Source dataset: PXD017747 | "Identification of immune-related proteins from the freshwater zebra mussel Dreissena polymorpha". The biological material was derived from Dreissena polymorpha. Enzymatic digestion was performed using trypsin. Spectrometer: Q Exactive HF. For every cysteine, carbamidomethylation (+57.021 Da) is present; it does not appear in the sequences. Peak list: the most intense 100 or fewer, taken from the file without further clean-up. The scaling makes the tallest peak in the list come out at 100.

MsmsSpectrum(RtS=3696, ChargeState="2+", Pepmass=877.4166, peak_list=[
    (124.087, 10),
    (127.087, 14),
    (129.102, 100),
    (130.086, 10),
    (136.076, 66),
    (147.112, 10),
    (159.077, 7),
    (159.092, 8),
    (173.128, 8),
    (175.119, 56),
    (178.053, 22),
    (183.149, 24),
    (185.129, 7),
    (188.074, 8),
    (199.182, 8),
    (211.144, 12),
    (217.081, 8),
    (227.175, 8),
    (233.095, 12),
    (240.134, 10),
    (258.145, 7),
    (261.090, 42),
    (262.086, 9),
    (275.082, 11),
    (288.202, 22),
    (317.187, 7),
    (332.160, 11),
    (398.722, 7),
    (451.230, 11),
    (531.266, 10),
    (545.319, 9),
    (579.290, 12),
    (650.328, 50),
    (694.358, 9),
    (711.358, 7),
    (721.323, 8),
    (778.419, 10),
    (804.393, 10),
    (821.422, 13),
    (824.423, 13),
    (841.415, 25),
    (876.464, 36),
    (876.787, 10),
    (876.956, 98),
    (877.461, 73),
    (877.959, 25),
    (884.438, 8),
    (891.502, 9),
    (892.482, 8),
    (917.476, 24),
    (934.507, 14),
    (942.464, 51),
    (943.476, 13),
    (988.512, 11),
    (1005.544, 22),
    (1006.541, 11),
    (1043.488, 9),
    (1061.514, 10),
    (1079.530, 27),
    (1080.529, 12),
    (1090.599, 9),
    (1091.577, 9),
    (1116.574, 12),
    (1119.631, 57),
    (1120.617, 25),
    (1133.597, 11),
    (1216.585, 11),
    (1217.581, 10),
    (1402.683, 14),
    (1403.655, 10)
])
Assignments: [(175.119, "y1"), (233.095, "a2"), (261.090, "b2"), (332.160, "a3"), (451.230, "y3"), (579.290, "y4"), (650.328, "y5"), (804.393, "y6-NH3"), (821.422, "y6"), (917.476, "y7-NH3"), (934.507, "y7"), (988.512, "y8-NH3"), (1005.544, "y8"), (1006.541, "y8 iso1"), (1116.574, "y9-NH3"), (1133.597, "y9")]
Proposed peptide: MEVNM[+15.9949]QALK[+43.0058]AQFER
Confidence: highly likely
Modifications: oxidation on M5 and carbamylation on K9; Theoretical neutral mass: 1752.8287 Da; Precursor error: -5.7 ppm; Bond coverage: 9 of 13; Species: Dreissena polymorpha; Order taken from the database: M1-E2, V3-M5, F12-E13